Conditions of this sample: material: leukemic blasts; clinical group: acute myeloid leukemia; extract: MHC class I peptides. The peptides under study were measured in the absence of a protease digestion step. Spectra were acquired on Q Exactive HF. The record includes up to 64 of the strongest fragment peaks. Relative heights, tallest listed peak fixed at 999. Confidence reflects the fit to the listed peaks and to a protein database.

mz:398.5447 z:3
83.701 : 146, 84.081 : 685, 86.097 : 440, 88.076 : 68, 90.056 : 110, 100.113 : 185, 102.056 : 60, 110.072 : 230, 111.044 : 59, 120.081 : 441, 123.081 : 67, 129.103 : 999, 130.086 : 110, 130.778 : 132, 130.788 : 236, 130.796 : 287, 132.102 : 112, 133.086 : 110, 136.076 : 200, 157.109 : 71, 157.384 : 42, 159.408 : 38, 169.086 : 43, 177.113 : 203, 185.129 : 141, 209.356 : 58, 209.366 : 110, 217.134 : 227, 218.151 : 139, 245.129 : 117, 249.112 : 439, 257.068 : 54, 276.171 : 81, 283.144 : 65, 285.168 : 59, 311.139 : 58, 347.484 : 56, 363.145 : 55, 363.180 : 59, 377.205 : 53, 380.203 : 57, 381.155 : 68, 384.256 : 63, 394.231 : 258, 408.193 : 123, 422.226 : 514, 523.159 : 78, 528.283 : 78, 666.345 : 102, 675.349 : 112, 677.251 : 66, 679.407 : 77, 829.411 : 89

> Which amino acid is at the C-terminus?
A, alanine.

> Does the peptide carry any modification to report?
Negative.

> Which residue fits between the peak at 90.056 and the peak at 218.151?
Here the gap is 128.095, a match for lysine (K) with its residue mass of 128.095.

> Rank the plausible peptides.
RQHPFYFKA 99%

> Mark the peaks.
immonium K-NH3 = 84.08 | y1 = 90.06 | immonium H = 110.07 | immonium F = 120.08 | immonium Y = 136.08 | y2 = 218.15 | b2 = 285.17 | int(QHP) = 363.18 | a3 = 394.23 | int(PFY) = 408.19 | b3 = 422.23 | y4 = 528.28 | b5 = 666.35 | y5 = 675.35 | b6 = 829.41

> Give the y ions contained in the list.
y1, y2, y4 and y5.

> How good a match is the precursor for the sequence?
Expected m/z 398.5453; deviation -1.6 ppm.